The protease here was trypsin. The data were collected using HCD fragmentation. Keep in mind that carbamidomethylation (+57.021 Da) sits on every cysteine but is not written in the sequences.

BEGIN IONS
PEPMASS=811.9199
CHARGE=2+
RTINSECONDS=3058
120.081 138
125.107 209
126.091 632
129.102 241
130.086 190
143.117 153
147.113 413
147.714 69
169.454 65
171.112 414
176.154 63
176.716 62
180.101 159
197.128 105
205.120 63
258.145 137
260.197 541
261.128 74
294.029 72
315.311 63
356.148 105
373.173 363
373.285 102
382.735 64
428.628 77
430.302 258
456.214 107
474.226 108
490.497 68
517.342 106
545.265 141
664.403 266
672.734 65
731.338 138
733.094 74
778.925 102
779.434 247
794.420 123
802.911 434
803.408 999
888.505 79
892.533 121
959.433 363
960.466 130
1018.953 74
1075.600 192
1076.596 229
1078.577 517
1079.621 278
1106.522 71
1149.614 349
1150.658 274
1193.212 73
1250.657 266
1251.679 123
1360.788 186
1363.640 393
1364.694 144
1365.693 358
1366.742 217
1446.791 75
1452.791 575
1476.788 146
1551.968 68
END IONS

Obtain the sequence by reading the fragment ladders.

Neutral precursor mass: 1621.825 Da, from m/z 811.9199 at charge 2+.

Series: y; read from: C-terminus; start: water plus a proton (19.018):
y1 147.113: +128.095 = K
y2 260.197: +113.084 = L/I
y3 373.285: +113.088 = L/I
y4 430.302: +57.017 = G
y5 517.342: +87.040 = S
y6 664.403: +147.061 = F
y7 779.434: +115.031 = D
y(n) 1078.577: +299.143 = an unassigned stretch
y(n) 1149.614: +71.037 = A
y(n) 1250.657: +101.043 = T
y(n) 1365.693: +115.036 = D
Remainder from the last y ion to MH+: 257.14 = a gap (could be E + K, or R + T, in either order)

b series | from N-terminus | start H+ (1.007):
b(n) 171.112: +170.105 = a gap (could be A + V, or G + L/I, in either order)
b(n) 258.145: +87.033 = S
b(n) 373.173: +115.028 = D
b(n) 474.226: +101.053 = T
b(n) 545.265: +71.039 = A
b(n) 959.433: +414.168 = an unassigned stretch
b(n) 1363.640: +404.207 = an unassigned stretch
MH+ minus water minus the last b ion: 241.18 = a gap (could be K + L/I, in either order)

That gives (170.105 Da)SDTA(299.143 Da)DFSGLLK; these steps do not settle the rest. Read L as L or I.

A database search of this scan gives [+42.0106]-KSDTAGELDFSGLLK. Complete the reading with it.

170.105 Da is [+42.0106]-K, whose residues add up to 170.106.
299.143 Da is GEL, whose residues add up to 299.148.
The peptide's calculated mass is 1621.820 Da.

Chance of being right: 99%
Fragment ions:
120.08  immonium F
129.10  y_1-H2O
130.09  y_1-NH3
143.12  a_1
147.11  y_1
171.11  b_1
258.15  b_2
260.20  y_2
356.15  b_3-NH3
373.17  b_3
373.29  y_3
430.30  y_4
456.21  b_4-H2O
474.23  b_4
517.34  y_5
545.27  b_5
664.40  y_6
779.43  y_7
802.91  precursor-H2O 2+
803.41  precursor-NH3 2+
959.43  b_9
1078.58  y_10
1106.52  b_10
1149.61  y_11
1250.66  y_12
1363.64  b_13
1365.69  y_13